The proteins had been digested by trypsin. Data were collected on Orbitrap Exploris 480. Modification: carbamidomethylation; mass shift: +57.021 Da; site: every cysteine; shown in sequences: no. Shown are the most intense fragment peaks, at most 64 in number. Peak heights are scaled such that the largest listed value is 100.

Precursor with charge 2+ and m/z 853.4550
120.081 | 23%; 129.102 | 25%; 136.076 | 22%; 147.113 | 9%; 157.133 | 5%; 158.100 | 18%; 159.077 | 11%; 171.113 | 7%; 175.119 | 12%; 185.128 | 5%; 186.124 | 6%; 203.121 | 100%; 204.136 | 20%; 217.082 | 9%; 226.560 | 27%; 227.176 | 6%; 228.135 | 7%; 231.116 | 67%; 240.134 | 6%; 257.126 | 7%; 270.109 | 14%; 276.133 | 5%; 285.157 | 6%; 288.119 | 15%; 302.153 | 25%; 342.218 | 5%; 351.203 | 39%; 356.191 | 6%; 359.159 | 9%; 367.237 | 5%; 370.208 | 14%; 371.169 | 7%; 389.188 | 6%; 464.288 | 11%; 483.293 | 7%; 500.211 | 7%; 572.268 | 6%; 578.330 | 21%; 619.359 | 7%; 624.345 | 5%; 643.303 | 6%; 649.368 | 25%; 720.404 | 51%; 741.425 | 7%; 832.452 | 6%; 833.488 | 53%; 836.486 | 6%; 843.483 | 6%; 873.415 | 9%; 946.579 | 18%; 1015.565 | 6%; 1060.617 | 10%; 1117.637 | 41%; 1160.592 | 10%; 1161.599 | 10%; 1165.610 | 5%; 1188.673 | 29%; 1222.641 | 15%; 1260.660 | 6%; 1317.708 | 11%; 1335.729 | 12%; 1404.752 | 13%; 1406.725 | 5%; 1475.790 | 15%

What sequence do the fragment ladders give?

Neutral precursor mass: 1704.895 Da, from m/z 853.4550 at charge 2+.

For the y series, read from the C-terminus and start from water plus a proton (19.018):
y1 147.113: +128.095 = K
y2 204.136: +57.023 = G
y3 351.203: +147.067 = F
y4 464.288: +113.085 = L/I
y5 578.330: +114.042 = N
y6 649.368: +71.038 = A
y7 720.404: +71.036 = A
y8 833.488: +113.084 = L/I
y9 946.579: +113.091 = L/I
y10 1060.617: +114.038 = N
y11 1117.637: +57.020 = G
y12 1188.673: +71.036 = A
y13 1317.708: +129.035 = E
y14 1404.752: +87.044 = S
y15 1475.790: +71.038 = A
Last y -> MH+ (whole peptide): 230.11 = a gap that could be M + V

Here is the b series, read from the N-terminus and starting from a proton (1.007):
b2 231.116: +230.109 = a gap that could be E + T, or M + V
b3 302.153: +71.037 = A
b4 389.188: +87.035 = S
b? 873.415: +484.227 = a stretch of undetermined residues

Partial sequence: <230.109>ASEAGNLLAANLFGK. L = Leu or Ile.

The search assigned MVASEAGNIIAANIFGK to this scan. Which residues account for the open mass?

MV weighs 230.109, for the gap of 230.109.
The peptide's calculated mass is 1704.887 Da.

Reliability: good, 90%
Peak identities:
203.121  a2
231.116  b2
833.488  y8
720.404  y7
1117.637  y11
351.203  y3
1188.673  y12
129.102  y1-H2O
302.153  b3
649.368  y6
120.081  immonium F
578.330  y5
204.136  y2
946.579  y9
288.119  int. ASE
1475.790  y15
270.109  int. ASE-H2O
370.208  int. IAAN
1404.752  y14
159.077  int. AS
1317.708  y13
464.288  y4
1060.617  y10
147.113  y1
359.159  int. ASEA
217.082  int. SE
873.415  b9
228.135  int. NI
171.113  int. VA
257.126  int. AAN
389.188  b4
227.176  int. II
356.191  int. AGNI
285.157  int. GNI
186.124  y2-H2O
185.128  int. IA
157.133  int. IA-CO